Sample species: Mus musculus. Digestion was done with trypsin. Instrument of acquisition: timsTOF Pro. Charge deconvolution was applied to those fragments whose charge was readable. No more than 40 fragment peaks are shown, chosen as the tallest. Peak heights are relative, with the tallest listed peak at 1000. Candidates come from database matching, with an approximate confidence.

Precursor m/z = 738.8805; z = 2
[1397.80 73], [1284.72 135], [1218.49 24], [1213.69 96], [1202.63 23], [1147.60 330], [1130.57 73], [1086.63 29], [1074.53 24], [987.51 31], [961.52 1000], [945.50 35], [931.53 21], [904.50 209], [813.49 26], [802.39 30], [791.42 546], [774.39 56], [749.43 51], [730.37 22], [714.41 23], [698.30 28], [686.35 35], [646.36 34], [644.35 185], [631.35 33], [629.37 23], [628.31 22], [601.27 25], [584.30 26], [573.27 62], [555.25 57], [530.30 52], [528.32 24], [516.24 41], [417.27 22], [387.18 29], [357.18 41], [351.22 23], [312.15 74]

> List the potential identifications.
- DTLWGLFNNLQR (confidence 99%)

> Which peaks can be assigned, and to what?
y8+: 961.52
y6+: 791.42
y9+: 1147.60
y7+: 904.50
y5+: 644.35
b3-H2O+: 312.15
y9-NH3+: 1130.57
b5+: 573.27
b5-H2O+: 555.25
y6-NH3+: 774.39
b6+: 686.35
p-NH3++: 730.37